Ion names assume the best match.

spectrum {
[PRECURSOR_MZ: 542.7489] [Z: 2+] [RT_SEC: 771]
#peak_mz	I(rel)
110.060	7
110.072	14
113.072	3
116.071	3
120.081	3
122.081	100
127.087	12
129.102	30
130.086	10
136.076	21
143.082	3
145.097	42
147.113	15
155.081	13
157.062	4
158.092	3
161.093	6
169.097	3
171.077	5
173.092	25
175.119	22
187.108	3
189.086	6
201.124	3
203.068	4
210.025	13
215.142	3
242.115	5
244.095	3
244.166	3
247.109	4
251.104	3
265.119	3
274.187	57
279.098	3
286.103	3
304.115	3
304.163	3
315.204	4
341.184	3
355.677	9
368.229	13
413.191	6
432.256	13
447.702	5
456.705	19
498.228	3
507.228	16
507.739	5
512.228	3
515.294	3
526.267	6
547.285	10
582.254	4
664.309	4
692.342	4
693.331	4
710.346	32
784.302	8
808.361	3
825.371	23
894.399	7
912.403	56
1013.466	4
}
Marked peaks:
912.403  y7
145.097  a2
710.346  y5
129.102  y1-H2O
173.092  b2
825.371  y6
136.076  immonium Y
456.705  y7^2
507.228  y8^2
147.113  y1
155.081  b2-H2O
432.256  y3
547.285  y4
130.086  y1-NH3
355.677  y5^2
894.399  y7-H2O
189.086  int TS
161.093  int TS-CO
413.191  y6^2
447.702  y7-H2O^2
171.077  int TS-H2O
242.115  b3-H2O
692.342  y5-H2O
203.068  int SD
304.115  int TSD
279.098  int DY
286.103  int TSD-H2O
251.104  int DY-CO
498.228  y8-H2O^2
Interpretation: ATSDYDREK (near certain, 99%)
Precursor mass error: -0.0 ppm
Bond coverage: 7 of 8
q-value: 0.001
Stretches of unproven order: R7-E8

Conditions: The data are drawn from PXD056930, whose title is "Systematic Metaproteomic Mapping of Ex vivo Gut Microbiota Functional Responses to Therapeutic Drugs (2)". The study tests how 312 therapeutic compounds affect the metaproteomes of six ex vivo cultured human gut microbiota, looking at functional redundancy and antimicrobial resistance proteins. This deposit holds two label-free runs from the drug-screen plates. Sample details: organism: human gut metagenome; material: feces (ex vivo cultured gut microbiota). Proteins were subjected to digestion with trypsin. Note that the data were acquired on Orbitrap Exploris 480 with HCD fragmentation.